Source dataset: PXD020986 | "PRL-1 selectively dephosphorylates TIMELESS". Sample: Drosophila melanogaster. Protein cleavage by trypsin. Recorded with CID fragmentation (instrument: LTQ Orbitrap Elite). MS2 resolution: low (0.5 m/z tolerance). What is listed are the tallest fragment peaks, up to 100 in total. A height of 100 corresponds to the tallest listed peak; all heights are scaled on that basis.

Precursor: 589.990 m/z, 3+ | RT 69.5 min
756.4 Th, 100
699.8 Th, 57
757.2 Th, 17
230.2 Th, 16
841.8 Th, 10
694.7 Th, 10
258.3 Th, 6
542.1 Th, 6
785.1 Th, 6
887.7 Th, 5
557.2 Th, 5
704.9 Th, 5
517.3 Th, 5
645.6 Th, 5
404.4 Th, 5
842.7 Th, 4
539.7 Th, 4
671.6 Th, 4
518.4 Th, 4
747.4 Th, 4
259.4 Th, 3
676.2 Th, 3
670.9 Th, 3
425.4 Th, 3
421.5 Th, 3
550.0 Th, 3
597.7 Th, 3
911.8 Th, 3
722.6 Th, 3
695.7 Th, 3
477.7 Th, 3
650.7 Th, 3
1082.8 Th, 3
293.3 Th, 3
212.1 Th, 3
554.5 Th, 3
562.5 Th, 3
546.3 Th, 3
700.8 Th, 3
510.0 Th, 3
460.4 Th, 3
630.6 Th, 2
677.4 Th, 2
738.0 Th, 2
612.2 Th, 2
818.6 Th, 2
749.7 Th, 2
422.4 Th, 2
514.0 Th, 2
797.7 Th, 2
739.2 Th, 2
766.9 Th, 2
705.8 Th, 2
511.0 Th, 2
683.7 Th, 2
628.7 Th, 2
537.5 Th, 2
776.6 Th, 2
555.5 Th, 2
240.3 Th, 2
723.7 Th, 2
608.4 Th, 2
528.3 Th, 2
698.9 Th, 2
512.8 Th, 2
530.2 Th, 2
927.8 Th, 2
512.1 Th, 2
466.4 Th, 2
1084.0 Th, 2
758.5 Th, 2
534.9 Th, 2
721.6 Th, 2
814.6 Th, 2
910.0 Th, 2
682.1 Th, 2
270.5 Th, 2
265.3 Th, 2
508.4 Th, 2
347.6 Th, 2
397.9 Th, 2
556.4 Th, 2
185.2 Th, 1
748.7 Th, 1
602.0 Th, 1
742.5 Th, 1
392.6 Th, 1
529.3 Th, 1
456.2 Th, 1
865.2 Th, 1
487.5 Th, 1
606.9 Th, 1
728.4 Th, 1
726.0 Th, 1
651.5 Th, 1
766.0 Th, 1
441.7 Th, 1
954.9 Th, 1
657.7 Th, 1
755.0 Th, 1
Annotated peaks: 460.4 -> y4, 694.7 -> y6 +PH, 841.8 -> y7 +F, 1082.8 -> y10 +GAL, 699.8 -> y13 2+ +GEE, 756.4 -> y14 2+ +L, 258.3 -> b2 +(+57.02)-SI, 230.2 -> a2 or y2-H2O, 695.7 -> y6 isotope, 842.7 -> y7 isotope, 1084.0 -> y10 isotope
Best candidate: (+57.02)-SILGEEGALFPHIVTK
Match confidence: 0.70
Lower-ranked matches: none
Observed mass: 1766.948 Da